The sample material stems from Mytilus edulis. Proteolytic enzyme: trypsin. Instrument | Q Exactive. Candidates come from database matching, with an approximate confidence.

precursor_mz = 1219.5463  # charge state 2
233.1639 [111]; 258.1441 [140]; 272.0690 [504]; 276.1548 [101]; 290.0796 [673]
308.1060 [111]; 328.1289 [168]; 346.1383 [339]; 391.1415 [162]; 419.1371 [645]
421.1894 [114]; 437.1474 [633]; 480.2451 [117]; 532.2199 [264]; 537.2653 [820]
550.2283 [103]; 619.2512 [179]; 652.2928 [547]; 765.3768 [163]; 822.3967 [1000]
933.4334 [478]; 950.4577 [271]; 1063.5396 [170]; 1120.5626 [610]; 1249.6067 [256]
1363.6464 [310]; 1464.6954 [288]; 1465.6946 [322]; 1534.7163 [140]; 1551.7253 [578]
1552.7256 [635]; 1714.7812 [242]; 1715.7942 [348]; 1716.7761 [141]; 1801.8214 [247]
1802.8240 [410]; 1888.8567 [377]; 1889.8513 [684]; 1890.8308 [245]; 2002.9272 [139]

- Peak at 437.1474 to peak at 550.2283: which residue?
  It works out to 113.0809, which fits leucine or isoleucine (L/I) (residue mass 113.0841).

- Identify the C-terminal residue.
  Lysine [K].

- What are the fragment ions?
  276.1548 -> y2 | 480.2451 -> y4 | 537.2653 -> y5 | 652.2928 -> y6 | 765.3768 -> y7 | 822.3967 -> y8 | 950.4577 -> y9 | 1063.5396 -> y10 | 1120.5626 -> y11 | 1249.6067 -> y12 | 1363.6464 -> y13 | 1464.6954 -> y14 | 1551.7253 -> y15 | 1714.7812 -> y16 | 1801.8214 -> y17 | 1888.8567 -> y18 | 290.0796 -> b2 | 437.1474 -> b3 | 550.2283 -> b4 | 258.1441 -> y2-H2O | 933.4334 -> y9-NH3 | 272.0690 -> b2-H2O | 419.1371 -> b3-H2O | 532.2199 -> b4-H2O | 619.2512 -> b5-H2O | 308.1060 -> C[Carbamidomethyl]F internal | 421.1894 -> C[Carbamidomethyl]FL internal | 1465.6946 -> y14 isotope | 1552.7256 -> y15 isotope | 1715.7942 -> y16 isotope | 1802.8240 -> y17 isotope | 1889.8513 -> y18 isotope

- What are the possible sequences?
  EC[Carbamidomethyl]FLSSYSTNEGLQGLDGGFEK (0.99)